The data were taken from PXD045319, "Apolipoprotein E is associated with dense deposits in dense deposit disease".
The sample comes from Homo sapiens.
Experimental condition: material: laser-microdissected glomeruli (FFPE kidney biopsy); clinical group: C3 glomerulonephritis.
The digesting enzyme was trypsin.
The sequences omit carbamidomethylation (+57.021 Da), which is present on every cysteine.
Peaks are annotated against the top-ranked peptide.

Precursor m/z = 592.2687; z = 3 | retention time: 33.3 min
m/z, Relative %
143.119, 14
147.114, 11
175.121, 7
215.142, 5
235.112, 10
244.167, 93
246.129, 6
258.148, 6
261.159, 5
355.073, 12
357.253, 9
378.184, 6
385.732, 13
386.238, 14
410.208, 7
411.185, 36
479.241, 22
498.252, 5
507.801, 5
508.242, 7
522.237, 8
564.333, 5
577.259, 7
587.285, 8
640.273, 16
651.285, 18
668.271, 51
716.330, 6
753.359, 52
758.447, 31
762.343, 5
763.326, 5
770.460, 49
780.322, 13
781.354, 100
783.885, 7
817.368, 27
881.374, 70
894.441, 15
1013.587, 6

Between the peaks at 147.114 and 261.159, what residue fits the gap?
The distance between the peaks is 114.045, which fits the residue mass of asparagine (N), 114.043.

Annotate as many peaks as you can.
147.114  y1 +K
261.159  y2 +N
522.237  y4 +NM(+15.99)
651.285  y5 +E
780.322  y6 +E
881.374  y7 +T
411.185  b3 +CIH
508.242  b4 +P
668.271  b5 +C
781.354  b6 +I
894.441  b7 +I
498.252  b8(2+) +T
587.285  y5-64
716.330  y6-64
246.129  a2
640.273  a5
753.359  a6
215.142  int IT

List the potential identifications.
1) CIHPCIITEENM(+15.99)NK (high, 99%)

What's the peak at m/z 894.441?
m/z 894.441 is labelled b7, which refers to the first 7 residues (CIHPCII), charge 1+.